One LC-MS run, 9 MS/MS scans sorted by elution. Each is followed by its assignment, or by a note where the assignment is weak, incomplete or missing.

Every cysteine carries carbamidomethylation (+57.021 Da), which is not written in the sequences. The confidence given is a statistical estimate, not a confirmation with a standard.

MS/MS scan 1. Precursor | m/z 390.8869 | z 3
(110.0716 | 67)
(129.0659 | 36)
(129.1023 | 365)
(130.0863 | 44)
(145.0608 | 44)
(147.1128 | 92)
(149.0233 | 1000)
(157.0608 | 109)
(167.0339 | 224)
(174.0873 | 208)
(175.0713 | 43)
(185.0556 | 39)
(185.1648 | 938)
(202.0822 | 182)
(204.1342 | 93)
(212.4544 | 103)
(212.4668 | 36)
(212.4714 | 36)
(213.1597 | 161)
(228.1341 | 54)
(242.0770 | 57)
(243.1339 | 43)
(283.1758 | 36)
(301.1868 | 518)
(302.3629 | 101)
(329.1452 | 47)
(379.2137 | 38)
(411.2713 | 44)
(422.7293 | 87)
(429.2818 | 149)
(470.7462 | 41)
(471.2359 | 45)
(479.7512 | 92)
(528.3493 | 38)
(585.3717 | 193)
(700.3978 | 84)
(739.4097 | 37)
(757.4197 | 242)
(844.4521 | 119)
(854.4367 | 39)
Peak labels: 147.1128 y1 +K, 204.1342 y2 +G, 301.1868 y3 +P, 429.2818 y4 +K, 528.3493 y5 +V, 585.3717 y6 +G, 700.3978 y7 +N[+0.9840], 757.4197 y8 +G, 379.2137 y8++, 844.4521 y9 +S, 422.7293 y9++, 479.7512 y10++ +N, 213.1597 b2 +VI, 129.1023 y1-H2O, 130.0863 y1-NH3, 283.1758 y3-H2O, 411.2713 y4-H2O, 470.7462 y10-H2O++, 471.2359 y10-NH3++, 185.1648 a2, 145.0608 internal SG, 174.0873 internal NS-CO, 202.0822 internal NS, 228.1341 internal IN, 329.1452 internal GN[+0.9840]GV
Rank 1: VINSGN[+0.9840]GVKPGK (0.99)
Elemental formula: C50H87N15O17; Error: -1.3 ppm; Matched intensity: 67%; Bonds covered: 10 of 11

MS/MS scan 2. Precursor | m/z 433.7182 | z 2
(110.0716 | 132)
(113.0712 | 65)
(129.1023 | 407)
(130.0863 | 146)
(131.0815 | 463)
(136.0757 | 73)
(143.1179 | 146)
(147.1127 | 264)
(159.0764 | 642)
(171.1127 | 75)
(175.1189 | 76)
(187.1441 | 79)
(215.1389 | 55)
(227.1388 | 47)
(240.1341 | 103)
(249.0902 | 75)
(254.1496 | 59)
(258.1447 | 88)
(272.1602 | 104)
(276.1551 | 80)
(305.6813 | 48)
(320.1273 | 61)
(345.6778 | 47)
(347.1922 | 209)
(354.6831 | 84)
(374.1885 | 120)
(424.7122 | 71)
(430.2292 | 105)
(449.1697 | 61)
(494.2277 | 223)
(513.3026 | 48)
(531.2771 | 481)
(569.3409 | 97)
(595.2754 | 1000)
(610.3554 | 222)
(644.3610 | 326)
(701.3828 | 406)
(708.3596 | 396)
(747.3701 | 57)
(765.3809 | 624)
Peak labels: 147.1127 y1 +K, 276.1551 y2 +E, 347.1922 y3 +A, 494.2277 y4 +M[+15.9949], 595.2754 y5 +T, 708.3596 y6 +L, 354.6831 y6++, 765.3809 y7 +G, 159.0764 b2 +TG, 272.1602 b3 +L, 129.1023 y1-H2O, 130.0863 y1-NH3, 258.1447 y2-H2O, 430.2292 y4-CH4SO, 531.2771 y5-CH4SO, 644.3610 y6-CH4SO, 345.6778 y6-H2O++, 701.3828 y7-CH4SO, 747.3701 y7-H2O, 374.1885 y7-H2O++, 254.1496 b3-H2O, 131.0815 a2, 424.7122 prec-H2O++, 143.1179 internal GL-CO, 171.1127 internal GL, 187.1441 internal LT-CO, 215.1389 internal LT, 249.0902 internal TM[+15.9949], 320.1273 internal TM[+15.9949]A, 449.1697 internal TM[+15.9949]AE
Rank 1: TGLTM[+15.9949]AEK (0.99)
Elemental formula: C35H63N9O14S; Error: +0.4 ppm; Matched intensity: 88%; Bonds covered: 7 of 7

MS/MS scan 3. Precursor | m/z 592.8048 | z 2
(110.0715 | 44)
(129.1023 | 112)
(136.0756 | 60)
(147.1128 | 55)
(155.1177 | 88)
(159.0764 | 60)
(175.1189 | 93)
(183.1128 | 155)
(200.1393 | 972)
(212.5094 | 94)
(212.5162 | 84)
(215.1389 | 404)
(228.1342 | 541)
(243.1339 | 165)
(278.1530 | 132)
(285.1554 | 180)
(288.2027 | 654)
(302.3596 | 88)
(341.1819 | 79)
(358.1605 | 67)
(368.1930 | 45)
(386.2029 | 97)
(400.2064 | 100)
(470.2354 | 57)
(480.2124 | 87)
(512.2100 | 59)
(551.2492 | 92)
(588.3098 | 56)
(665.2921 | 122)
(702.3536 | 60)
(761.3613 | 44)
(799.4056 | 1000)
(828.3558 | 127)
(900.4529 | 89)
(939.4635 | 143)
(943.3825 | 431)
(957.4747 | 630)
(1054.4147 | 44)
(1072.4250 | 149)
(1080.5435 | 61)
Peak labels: 175.1189 y1 +R, 288.2027 y2 +I, 588.3098 y5 +NAD, 702.3536 y6 +N, 799.4056 y7 +P, 400.2064 y7++, 900.4529 y8 +T, 957.4747 y9 +G, 228.1342 b2 +NL, 285.1554 b3 +G, 386.2029 b4 +T, 939.4635 y9-H2O, 470.2354 y9-H2O++, 368.1930 b4-H2O, 200.1393 a2, 159.0764 internal GT, 512.2100 internal PNNAD
Rank 1: NLGTPNNADIR (0.99)
Elemental formula: C48H81N17O18; Error: +0.4 ppm; Matched intensity: 64%; Bonds covered: 7 of 10

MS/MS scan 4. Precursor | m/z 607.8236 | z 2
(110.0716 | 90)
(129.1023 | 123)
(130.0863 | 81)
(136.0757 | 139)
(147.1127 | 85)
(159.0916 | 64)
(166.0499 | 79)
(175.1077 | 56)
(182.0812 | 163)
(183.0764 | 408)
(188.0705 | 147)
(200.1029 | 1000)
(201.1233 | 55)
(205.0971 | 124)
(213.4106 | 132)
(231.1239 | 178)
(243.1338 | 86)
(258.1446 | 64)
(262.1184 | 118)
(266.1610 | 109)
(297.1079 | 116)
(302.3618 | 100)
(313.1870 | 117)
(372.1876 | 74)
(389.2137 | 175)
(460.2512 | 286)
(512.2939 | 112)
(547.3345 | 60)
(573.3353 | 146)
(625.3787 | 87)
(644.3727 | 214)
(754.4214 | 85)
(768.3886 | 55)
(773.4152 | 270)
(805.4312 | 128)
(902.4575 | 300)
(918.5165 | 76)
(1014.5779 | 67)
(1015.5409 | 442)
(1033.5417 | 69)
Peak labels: 147.1127 y1 +K, 389.2137 y3 +NQ, 460.2512 y4 +A, 573.3353 y5 +I, 644.3727 y6 +A, 773.4152 y7 +Q[+0.9840], 902.4575 y8 +E, 1015.5409 y9 +L, 200.1029 b2 +AQ, 313.1870 b3 +L, 129.1023 y1-H2O, 130.0863 y1-NH3, 258.1446 y2-NH3, 372.1876 y3-NH3, 183.0764 b2-NH3, 243.1338 internal LE
Rank 1: AQLEQ[+0.9840]AIANQK (0.99)
Elemental formula: C51H87N15O19; Error: +2.0 ppm; Matched intensity: 62%; Bonds covered: 8 of 10

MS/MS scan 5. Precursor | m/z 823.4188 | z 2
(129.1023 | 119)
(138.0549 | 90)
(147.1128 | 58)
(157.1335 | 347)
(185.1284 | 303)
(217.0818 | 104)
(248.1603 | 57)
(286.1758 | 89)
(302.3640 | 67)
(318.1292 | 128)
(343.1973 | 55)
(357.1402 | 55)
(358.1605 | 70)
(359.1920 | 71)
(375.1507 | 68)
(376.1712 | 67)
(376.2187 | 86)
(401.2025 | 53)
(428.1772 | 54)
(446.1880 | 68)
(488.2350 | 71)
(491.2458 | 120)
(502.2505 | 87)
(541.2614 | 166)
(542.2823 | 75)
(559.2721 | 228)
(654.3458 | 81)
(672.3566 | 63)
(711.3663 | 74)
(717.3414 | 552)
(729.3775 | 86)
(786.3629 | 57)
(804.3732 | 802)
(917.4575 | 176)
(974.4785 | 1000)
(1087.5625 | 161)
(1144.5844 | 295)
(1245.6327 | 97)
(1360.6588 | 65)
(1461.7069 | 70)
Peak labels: 147.1128 y1 +K, 248.1603 y2 +T, 376.2187 y3 +Q, 491.2458 y4 +D, 717.3414 y6 +PE, 804.3732 y7 +S, 917.4575 y8 +I, 974.4785 y9 +G, 1087.5625 y10 +I, 1144.5844 y11 +G, 1245.6327 y12 +T, 1360.6588 y13 +D, 1461.7069 y14 +T, 185.1284 b2 +AI, 286.1758 b3 +T, 401.2025 b4 +D, 502.2505 b5 +T, 559.2721 b6 +G, 672.3566 b7 +I, 729.3775 b8 +G, 129.1023 y1-H2O, 359.1920 y3-NH3, 786.3629 y7-H2O, 541.2614 b6-H2O, 654.3458 b7-H2O, 711.3663 b8-H2O, 157.1335 a2, 217.0818 internal TD, 318.1292 internal TDT, 375.1507 internal TDTG
Rank 1: AITDTGIGISPEDQTK (0.99)
Elemental formula: C69H116N18O28; Error: +1.5 ppm; Matched intensity: 89%; Bonds covered: 13 of 15

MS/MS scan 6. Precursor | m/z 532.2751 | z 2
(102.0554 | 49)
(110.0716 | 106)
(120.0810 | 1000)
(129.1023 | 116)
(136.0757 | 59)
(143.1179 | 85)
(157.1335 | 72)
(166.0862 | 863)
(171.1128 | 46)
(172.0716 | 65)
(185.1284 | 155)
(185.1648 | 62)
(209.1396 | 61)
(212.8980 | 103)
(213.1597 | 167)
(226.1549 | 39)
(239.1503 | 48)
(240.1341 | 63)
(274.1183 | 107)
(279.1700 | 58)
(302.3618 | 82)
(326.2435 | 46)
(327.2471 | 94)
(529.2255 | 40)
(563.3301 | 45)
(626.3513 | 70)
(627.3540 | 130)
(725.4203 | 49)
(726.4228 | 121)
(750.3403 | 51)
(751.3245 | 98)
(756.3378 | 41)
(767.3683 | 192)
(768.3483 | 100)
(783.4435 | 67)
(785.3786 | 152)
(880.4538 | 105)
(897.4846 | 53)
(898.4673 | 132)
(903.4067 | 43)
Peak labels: 166.0862 y1 +F, 279.1700 y2 +I, 785.3786 b7, 898.4673 b8 +I, 239.1503 b2-H2O, 240.1341 b2-NH3, 767.3683 b7-H2O, 768.3483 b7-NH3, 880.4538 b8-H2O, 143.1179 internal GI-CO, 171.1128 internal GI, 102.0554 immonium E, 120.0810 immonium F
Rank 1: QKLDNEGIF (0.50)

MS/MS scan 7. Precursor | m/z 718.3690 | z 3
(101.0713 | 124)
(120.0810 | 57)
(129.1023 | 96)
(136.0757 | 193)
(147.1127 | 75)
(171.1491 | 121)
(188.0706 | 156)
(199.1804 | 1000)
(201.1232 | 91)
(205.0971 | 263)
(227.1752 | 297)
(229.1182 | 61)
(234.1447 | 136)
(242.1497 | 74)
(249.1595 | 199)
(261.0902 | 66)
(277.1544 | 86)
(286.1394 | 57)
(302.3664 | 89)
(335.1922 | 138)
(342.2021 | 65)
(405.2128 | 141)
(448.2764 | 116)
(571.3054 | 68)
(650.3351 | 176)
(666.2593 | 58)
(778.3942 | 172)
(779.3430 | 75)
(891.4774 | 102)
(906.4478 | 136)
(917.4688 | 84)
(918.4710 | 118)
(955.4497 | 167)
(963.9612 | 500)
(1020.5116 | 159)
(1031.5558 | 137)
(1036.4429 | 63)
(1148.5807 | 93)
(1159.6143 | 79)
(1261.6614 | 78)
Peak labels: 147.1127 y1 +K, 234.1447 y2 +S, 335.1922 y3 +T, 448.2764 y4 +L, 650.3351 y6 +SD, 778.3942 y7 +Q, 891.4774 y8 +I, 1020.5116 y9 +Q[+0.9840], 1148.5807 y10 +Q, 1261.6614 y11 +L, 906.4478 y16++, 963.9612 y17++ +D, 227.1752 b2 +LL, 342.2021 b3 +D, 129.1023 y1-H2O, 955.4497 y17-NH3++, 199.1804 a2, 201.1232 internal LD-CO, 229.1182 internal LD, 242.1497 internal LQ, 101.0713 immonium Q
Rank 1: LLDNNANHLQQ[+0.9840]IQSDLTSK (0.75) / LLDNNANHLQ[+0.9840]QIQSDLTSK (0.25)

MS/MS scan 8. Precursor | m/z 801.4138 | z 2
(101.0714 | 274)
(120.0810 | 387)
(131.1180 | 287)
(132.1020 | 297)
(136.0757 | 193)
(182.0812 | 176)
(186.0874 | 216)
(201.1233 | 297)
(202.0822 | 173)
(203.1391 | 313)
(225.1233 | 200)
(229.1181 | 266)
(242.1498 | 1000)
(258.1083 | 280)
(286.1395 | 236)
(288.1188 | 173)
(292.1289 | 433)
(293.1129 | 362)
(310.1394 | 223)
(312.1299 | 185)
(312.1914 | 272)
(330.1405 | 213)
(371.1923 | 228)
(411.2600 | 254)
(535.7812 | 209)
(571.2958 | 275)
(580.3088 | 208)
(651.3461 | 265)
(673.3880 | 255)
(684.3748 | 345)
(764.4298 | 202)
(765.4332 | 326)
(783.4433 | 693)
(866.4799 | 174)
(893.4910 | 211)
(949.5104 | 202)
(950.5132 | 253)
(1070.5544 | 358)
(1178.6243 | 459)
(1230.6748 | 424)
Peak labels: 132.1020 y1 +L, 203.1391 y2 +A, 312.1914 b3 +TPI, 411.2600 b4 +V, 571.2958 b5 +C, 684.3748 b6 +I, 783.4433 b7 +V, 1070.5544 b10 +TGE, 242.1498 y3-H2O, 765.4332 b7-H2O, 866.4799 b8-H2O, 186.0874 internal GGA, 202.0822 internal GSG, 258.1083 internal GEA, 288.1188 internal TGE
Rank 1: TPIVCIVTGEAGSGGAL (0.99)
Elemental formula: C68H116N18O24S; Error: -0.0 ppm; Matched intensity: 44%; Bonds covered: 8 of 16

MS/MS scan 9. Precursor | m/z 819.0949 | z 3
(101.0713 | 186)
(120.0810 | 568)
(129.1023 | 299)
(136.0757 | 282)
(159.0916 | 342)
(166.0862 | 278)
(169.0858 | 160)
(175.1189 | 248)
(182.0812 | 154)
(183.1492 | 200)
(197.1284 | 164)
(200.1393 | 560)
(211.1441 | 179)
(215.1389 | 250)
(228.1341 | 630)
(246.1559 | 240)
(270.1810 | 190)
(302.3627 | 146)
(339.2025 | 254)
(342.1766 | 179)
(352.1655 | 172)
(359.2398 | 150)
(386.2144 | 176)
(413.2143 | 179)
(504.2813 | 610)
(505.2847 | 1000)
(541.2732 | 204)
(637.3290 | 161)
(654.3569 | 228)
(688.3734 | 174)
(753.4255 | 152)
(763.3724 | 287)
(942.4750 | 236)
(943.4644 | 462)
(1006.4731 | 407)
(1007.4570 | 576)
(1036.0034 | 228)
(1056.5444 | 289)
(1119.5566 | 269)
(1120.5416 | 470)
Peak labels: 175.1189 y1 +R, 246.1559 y2 +A, 359.2398 y3 +I, 688.3734 y6 +SNQ, 1007.4570 y9 +GN[+0.9840]M[+15.9949], 1120.5416 y10 +I, 228.1341 b2 +NL, 342.1766 b3 +N, 413.2143 b4 +A, 541.2732 b5 +Q, 654.3569 b6 +I, 753.4255 b7 +V, 943.4644 y9-CH4SO, 1056.5444 y10-CH4SO, 637.3290 b6-NH3, 200.1393 a2, 101.0713 immonium Q
Rank 1: NLNAQIVNLNQIIGN[+0.9840]M[+15.9949]SNQIAR (0.50) / NLNAQIVNLNQ[+0.9840]IIGNM[+15.9949]SNQIAR (0.20) / NLNAQIVNLN[+0.9840]QIIGNM[+15.9949]SNQIAR (0.15) / NLNAQIVN[+0.9840]LNQIIGNM[+15.9949]SNQIAR (0.10)

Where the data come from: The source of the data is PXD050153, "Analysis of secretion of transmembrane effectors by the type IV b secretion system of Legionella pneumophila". organism=Legionella pneumophila. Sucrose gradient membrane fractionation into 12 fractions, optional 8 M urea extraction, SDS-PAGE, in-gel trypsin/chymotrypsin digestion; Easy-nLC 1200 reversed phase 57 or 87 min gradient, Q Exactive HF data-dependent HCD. The digesting enzyme was trypsin. The method of fragmentation was HCD.